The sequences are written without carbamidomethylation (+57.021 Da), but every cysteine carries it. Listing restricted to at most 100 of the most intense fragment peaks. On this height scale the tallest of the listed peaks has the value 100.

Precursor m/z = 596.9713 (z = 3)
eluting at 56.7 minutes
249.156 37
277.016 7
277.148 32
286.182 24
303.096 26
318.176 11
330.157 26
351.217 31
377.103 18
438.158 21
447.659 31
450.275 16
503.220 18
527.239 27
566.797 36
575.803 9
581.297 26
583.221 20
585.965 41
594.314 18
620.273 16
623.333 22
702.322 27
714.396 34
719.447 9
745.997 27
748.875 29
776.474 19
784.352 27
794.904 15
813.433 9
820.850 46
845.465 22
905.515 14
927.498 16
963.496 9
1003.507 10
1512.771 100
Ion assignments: y3 +FKR 450.275; y6 +VAV 719.447; y7 +G 776.474; y8 +E 905.515; y13 1512.771; y14^2+ +L 813.433; b2 +YL 277.148; b4 +YS 527.239; y2-NH3 286.182; y9-NH3 1003.507; y11-NH3^2+ 623.333; a2 249.156
Sequence: YLYSIEDEGVAVFKR (90%)
Mods: none
Formula: C83H125N19O25
Monoisotopic mass: 1787.9094 Da
Matched intensity: 35%
Bonds covered: 7 of 14
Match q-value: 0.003
Residues the ladder does not order: Y3-S4, I5-D7, V10-V12, F13-R15

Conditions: Proteins were cut into peptides with trypsin.